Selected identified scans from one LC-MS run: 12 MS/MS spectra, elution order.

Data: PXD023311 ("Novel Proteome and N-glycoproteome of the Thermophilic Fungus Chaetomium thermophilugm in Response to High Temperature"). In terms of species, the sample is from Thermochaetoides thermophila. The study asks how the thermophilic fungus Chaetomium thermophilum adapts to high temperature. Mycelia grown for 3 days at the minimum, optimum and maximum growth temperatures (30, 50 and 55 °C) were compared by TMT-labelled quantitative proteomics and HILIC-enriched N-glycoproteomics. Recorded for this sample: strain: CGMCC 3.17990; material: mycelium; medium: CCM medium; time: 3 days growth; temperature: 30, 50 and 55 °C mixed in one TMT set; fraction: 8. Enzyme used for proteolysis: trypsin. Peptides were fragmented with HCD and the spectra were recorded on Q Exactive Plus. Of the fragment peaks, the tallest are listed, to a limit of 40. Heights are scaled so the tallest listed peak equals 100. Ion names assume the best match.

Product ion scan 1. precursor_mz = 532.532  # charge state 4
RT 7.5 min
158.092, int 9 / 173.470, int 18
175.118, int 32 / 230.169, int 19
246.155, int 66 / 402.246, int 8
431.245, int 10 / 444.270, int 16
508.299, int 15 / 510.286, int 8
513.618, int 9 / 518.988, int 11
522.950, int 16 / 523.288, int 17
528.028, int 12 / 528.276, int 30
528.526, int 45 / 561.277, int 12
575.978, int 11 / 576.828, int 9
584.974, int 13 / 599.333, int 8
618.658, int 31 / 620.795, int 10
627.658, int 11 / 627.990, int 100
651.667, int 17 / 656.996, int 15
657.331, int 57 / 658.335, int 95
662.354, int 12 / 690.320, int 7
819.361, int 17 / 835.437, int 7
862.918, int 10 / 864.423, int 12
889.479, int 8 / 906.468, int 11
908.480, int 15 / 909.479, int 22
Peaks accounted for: 158.092: y1-NH3; 175.118: y1; 230.169: whole tag; 246.155: y2; 444.270: b4^2+; 508.299: b5^2+; 522.950: b9^3+; 523.288: b9^3+ 13C; 528.028: parent-H2O^4+; 528.276: parent-NH3^4+; 528.526: parent-NH3^4+ 13C; 561.277: y4; 576.828: b6^2+; 584.974: b10^3+; 620.795: y9^2+; 627.990: b11^3+; 651.667: b12^3+; 690.320: y5; 819.361: y6
Suggested sequence: [TMT6plex]-NK[TMT6plex]GEQHREEWEAR (confidence 99%)
PTMs: a TMT 6/10/11-plex tag on the N-terminus and a TMT 6/10/11-plex tag on K2
Organism: Chaetomium thermophilum

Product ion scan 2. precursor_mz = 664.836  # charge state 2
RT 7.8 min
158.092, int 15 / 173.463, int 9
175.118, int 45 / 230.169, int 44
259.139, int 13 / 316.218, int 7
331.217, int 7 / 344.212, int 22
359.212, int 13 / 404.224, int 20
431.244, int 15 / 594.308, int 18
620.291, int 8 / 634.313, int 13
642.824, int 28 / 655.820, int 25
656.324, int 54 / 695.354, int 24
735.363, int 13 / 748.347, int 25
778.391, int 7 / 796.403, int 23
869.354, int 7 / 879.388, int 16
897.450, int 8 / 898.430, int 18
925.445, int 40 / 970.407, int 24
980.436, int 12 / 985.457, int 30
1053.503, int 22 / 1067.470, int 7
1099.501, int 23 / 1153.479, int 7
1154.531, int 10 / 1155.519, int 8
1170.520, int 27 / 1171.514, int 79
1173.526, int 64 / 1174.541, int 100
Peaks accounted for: 158.092: y1-NH3; 175.118: y1; 230.169: whole tag; 259.139: y2-NH3; 316.218: a1; 344.212: b1; 404.224: y3; 431.244: b2; 594.308: b3; 634.313: y5; 656.324: parent-NH3^2+; 695.354: b4; 735.363: y6; 778.391: b5-H2O; 796.403: b5; 897.450: a6; 898.430: y7; 925.445: b6; 985.457: y8; 1053.503: b7
Suggested sequence: [TMT6plex]-NSYTTEQTR (confidence 99%)
PTMs: a TMT 6/10/11-plex tag on the N-terminus
Organism: Chaetomium thermophilum

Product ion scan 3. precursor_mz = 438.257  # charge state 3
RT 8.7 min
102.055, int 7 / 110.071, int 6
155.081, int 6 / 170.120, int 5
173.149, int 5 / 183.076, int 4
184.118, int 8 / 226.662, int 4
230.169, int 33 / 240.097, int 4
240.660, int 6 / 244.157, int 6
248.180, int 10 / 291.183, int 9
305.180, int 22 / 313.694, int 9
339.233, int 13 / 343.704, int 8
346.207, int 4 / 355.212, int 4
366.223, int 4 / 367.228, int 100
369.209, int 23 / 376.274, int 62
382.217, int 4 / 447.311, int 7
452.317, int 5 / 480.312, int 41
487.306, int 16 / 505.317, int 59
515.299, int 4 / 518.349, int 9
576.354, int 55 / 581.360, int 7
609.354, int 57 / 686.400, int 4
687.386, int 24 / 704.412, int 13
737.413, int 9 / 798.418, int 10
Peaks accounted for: 102.055: E immonium; 110.071: H immonium; 184.118: b1^2+; 230.169: whole tag; 240.660: b2^2+; 244.157: y2-H2O^2+; 305.180: b3^2+; 339.233: a1; 343.704: y4-H2O^2+; 367.228: b1; 369.209: b4^2+; 376.274: y1; 452.317: a2; 480.312: b2; 487.306: y2-H2O; 505.317: y2; 576.354: y3; 581.360: a3; 609.354: b3; 686.400: y4-H2O; 687.386: y4-NH3; 704.412: y4; 737.413: b4
Suggested sequence: [TMT6plex]-HLEQAEK[TMT6plex] (confidence 99%)
PTMs: a TMT 6/10/11-plex tag on the N-terminus and a TMT 6/10/11-plex tag on K7
Organism: Chaetomium thermophilum

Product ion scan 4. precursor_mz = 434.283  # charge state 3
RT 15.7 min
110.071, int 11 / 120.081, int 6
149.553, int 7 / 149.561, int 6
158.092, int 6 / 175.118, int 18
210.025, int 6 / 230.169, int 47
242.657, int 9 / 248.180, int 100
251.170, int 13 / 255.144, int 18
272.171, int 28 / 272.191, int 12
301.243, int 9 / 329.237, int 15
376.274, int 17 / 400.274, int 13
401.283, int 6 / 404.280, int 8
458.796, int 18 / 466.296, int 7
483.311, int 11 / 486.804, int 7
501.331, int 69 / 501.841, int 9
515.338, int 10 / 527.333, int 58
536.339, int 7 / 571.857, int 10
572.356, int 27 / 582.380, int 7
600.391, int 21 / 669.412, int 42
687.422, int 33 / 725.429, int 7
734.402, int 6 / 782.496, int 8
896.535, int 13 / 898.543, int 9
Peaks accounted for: 158.092: y1-NH3; 175.118: y1; 230.169: whole tag; 255.144: y2-NH3; 272.171: y2; 458.796: b4^2+; 515.338: b5^2+
Suggested sequence: [TMT6plex]-ELK[TMT6plex]SLPR (confidence 90%)
PTMs: a TMT 6/10/11-plex tag on the N-terminus and a TMT 6/10/11-plex tag on K3
Organism: Chaetomium thermophilum

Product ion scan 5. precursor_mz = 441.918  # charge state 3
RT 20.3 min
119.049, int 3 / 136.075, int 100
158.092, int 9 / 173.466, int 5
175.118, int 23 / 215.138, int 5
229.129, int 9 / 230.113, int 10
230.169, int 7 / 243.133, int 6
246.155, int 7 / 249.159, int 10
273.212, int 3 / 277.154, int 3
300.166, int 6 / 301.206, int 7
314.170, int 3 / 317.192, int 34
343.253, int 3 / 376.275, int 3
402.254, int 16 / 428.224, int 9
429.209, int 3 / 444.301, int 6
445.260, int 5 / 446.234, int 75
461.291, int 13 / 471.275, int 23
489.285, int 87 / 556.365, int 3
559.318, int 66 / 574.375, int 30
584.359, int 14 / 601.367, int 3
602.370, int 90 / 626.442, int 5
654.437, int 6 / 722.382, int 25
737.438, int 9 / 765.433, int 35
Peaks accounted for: 136.075: Y immonium; 158.092: y1-NH3; 175.118: y1; 215.138: int LE-CO; 229.129: y2-NH3; 230.169: whole tag; 243.133: int LE; 246.155: y2; 249.159: int LY-CO; 273.212: a1; 277.154: int LY; 300.166: y3-NH3; 301.206: b1; 314.170: int LEA; 317.192: y3; 402.254: b2; 428.224: y4-H2O; 429.209: y4-NH3; 446.234: y4; 461.291: a3; 471.275: b3-H2O; 489.285: b3; 559.318: y5; 574.375: a4; 584.359: b4-H2O; 602.370: b4; 722.382: y6; 737.438: a5; 765.433: b5
Suggested sequence: [TMT6plex]-ATSLYLEAAR (confidence 99%)
PTMs: a TMT 6/10/11-plex tag on the N-terminus
Organism: Chaetomium thermophilum

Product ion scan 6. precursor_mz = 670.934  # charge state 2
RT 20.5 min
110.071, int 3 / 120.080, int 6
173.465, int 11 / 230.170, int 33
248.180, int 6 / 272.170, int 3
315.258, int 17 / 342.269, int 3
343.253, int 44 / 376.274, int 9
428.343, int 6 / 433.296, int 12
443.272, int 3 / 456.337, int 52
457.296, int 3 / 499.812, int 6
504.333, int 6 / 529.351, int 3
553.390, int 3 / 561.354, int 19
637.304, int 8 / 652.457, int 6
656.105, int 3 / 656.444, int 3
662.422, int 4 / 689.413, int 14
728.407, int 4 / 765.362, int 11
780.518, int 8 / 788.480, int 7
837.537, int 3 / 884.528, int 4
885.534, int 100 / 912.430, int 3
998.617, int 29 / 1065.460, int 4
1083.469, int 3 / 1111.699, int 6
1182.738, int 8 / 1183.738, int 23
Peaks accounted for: 230.170: whole tag; 315.258: a1; 343.253: b1; 376.274: y1; 428.343: a2; 433.296: y2; 443.272: y7^2+; 456.337: b2; 499.812: y8^2+; 504.333: y3; 553.390: b3; 561.354: y4; 652.457: b4; 662.422: parent-NH3^2+; 689.413: y5; 780.518: b5; 788.480: y6; 837.537: b6; 885.534: y7; 998.617: y8
Suggested sequence: [TMT6plex]-ILPVQGAGK[TMT6plex] (confidence 99%)
PTMs: a TMT 6/10/11-plex tag on the N-terminus and a TMT 6/10/11-plex tag on K9
Organism: Chaetomium thermophilum

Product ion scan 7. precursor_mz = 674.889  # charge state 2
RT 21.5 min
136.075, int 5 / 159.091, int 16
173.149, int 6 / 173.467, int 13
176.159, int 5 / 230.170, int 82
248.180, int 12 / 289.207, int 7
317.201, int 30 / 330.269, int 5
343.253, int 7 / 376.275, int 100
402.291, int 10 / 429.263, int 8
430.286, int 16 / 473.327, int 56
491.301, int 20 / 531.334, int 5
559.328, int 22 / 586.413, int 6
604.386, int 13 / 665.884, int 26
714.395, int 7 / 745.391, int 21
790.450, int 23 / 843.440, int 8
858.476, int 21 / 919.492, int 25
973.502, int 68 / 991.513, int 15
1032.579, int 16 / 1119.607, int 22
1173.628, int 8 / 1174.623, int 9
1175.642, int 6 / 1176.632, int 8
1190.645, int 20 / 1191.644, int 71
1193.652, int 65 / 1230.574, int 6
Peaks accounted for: 230.170: whole tag; 289.207: a1; 317.201: b1; 376.275: y1; 402.291: a2; 430.286: b2; 491.301: y2; 531.334: a3; 559.328: b3; 604.386: y3; 665.884: parent-H2O^2+; 745.391: b5; 790.450: y5; 858.476: b6; 919.492: y6; 973.502: b7; 1032.579: y7
Suggested sequence: [TMT6plex]-SIEDALDK[TMT6plex] (confidence 99%)
PTMs: a TMT 6/10/11-plex tag on the N-terminus and a TMT 6/10/11-plex tag on K8
Organism: Chaetomium thermophilum

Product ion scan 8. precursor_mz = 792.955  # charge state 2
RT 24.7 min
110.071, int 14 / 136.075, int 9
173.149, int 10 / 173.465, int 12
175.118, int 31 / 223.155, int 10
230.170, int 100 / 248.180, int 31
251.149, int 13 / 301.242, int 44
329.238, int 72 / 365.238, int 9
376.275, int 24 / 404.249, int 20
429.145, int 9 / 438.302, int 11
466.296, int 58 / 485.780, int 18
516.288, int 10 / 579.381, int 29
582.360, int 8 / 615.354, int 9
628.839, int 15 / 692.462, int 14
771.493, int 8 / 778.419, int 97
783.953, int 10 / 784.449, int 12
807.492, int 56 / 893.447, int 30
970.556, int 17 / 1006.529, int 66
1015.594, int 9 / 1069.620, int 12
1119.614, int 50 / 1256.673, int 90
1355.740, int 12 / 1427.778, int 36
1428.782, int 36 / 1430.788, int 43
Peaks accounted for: 110.071: H immonium; 136.075: Y immonium; 175.118: y1; 223.155: int HL-CO; 230.170: whole tag; 251.149: int HL; 301.242: a1; 329.238: b1; 438.302: a2; 466.296: b2; 485.780: b6^2+; 516.288: y5; 579.381: b3; 615.354: y6; 628.839: y11^2+; 692.462: b4; 778.419: y7; 783.953: parent-H2O^2+; 784.449: parent-NH3^2+; 807.492: b5; 893.447: y8; 970.556: b6; 1006.529: y9; 1069.620: b7; 1119.614: y10; 1256.673: y11
Suggested sequence: [TMT6plex]-VHLLDYVAGNVR (confidence 99%)
PTMs: a TMT 6/10/11-plex tag on the N-terminus
Organism: Chaetomium thermophilum

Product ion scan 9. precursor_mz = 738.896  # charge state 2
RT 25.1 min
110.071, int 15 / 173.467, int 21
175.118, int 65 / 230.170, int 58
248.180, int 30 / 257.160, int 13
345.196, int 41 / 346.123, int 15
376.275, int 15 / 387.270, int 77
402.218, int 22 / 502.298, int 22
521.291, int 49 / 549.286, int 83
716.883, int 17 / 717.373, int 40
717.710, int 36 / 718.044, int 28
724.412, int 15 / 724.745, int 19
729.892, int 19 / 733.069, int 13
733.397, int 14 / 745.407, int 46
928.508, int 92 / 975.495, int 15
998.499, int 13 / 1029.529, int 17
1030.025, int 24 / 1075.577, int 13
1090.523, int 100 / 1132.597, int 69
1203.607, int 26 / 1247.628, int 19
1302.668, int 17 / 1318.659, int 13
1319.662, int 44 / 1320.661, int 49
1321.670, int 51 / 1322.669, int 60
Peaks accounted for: 175.118: y1; 230.170: whole tag; 257.160: y2-NH3; 345.196: b1; 346.123: int TED; 387.270: y3; 402.218: b2; 502.298: y4; 521.291: a3; 549.286: b3; 729.892: parent-H2O^2+; 745.407: b5; 928.508: y8; 975.495: b7; 1075.577: y9; 1090.523: b8; 1132.597: y10; 1203.607: b9; 1302.668: b10
Suggested sequence: [TMT6plex]-DGFPVTEDLVR (confidence 99%)
PTMs: a TMT 6/10/11-plex tag on the N-terminus
Organism: Chaetomium thermophilum

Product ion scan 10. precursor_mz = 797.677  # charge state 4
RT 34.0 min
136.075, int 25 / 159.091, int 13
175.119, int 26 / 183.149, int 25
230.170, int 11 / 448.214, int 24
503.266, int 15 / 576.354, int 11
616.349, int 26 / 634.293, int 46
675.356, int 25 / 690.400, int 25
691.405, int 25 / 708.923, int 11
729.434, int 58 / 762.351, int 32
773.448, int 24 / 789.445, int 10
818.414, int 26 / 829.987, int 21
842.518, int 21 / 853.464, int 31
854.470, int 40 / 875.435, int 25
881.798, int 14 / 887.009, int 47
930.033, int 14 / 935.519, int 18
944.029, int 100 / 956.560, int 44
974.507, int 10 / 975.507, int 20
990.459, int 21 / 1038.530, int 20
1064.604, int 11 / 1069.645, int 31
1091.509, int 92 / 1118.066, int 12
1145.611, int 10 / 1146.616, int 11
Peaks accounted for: 159.091: W immonium; 175.119: y1; 230.170: whole tag; 448.214: y4; 503.266: b3; 616.349: b4; 634.293: y5; 708.923: b11^2+; 729.434: b5; 762.351: y6; 773.448: b12^2+; 829.987: b13^2+; 842.518: b6; 875.435: y7; 887.009: b14^2+; 935.519: b15-NH3^2+; 944.029: b15^2+; 956.560: b7; 990.459: y8; 1069.645: b8; 1091.509: y9
Suggested sequence: [TMT6plex]-TGDLLLNIPIHELNNPITDLQWSADR (confidence 99%)
PTMs: a TMT 6/10/11-plex tag on the N-terminus
Organism: Chaetomium thermophilum

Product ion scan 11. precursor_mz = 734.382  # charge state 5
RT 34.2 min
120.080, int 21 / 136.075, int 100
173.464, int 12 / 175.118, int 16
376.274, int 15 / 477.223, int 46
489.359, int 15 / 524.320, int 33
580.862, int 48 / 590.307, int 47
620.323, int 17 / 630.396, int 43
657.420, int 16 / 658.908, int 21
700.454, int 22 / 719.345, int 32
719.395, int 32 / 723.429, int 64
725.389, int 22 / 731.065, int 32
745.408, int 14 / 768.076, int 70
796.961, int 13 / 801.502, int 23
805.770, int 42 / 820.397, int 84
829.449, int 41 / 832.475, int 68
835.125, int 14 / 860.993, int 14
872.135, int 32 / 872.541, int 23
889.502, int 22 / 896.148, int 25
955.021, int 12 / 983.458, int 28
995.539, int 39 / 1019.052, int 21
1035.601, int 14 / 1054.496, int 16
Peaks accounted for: 120.080: F immonium; 136.075: Y immonium; 175.118: y1; 477.223: y4; 524.320: b5^2+; 580.862: b6^2+; 590.307: y5; 630.396: b7^2+; 658.908: b8^2+; 719.345: y6; 723.429: b9^2+; 725.389: b15^3+; 768.076: b16^3+; 796.961: b10^2+; 805.770: b17^3+; 820.397: y7; 829.449: b18^3+; 860.993: b11^2+; 872.135: b19^3+; 889.502: b12^2+; 955.021: b13^2+; 983.458: y8; 1019.052: b14^2+; 1054.496: y9
Suggested sequence: [TMT6plex]-K[TMT6plex]QFGQLVGEFQGMQHQIAQAYTEIC[Carbamidomethyl]AAR (confidence 99%)
PTMs: a TMT 6/10/11-plex tag on the N-terminus, a TMT 6/10/11-plex tag on K1 and carbamidomethylation on C25
Organism: Chaetomium thermophilum

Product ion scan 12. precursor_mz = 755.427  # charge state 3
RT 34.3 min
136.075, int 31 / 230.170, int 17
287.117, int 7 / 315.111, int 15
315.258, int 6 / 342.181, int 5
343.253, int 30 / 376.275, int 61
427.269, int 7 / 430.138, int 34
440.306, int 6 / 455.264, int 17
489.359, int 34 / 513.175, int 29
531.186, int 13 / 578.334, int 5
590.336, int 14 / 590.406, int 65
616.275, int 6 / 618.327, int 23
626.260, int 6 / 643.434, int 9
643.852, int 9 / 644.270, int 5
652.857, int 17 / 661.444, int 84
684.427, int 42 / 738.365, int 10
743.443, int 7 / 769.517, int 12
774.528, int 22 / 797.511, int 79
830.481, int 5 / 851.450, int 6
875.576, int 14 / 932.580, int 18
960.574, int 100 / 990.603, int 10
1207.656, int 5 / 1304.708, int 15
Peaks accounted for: 136.075: Y immonium; 230.170: whole tag; 315.111: int PGC[Carbamidomethyl]; 315.258: a1; 342.181: int PPF; 343.253: b1; 376.275: y1; 430.138: int PGC[Carbamidomethyl]D; 440.306: b2; 455.264: int PPFL; 489.359: y2; 531.186: int PGC[Carbamidomethyl]DT; 590.406: y3; 618.327: int PPFLY; 643.434: y4-H2O; 643.852: y10-H2O^2+; 644.270: int PGC[Carbamidomethyl]DTL; 652.857: y10^2+; 661.444: y4; 684.427: b4; 769.517: a5; 774.528: y5; 797.511: b5; 875.576: y6; 932.580: a6; 960.574: b6; 990.603: y7; 1207.656: y9; 1304.708: y10
Suggested sequence: [TMT6plex]-LPPFLYPGC[Carbamidomethyl]DTLATLK[TMT6plex] (confidence 99%)
PTMs: a TMT 6/10/11-plex tag on the N-terminus, carbamidomethylation on C9 and a TMT 6/10/11-plex tag on K16
Organism: Chaetomium thermophilum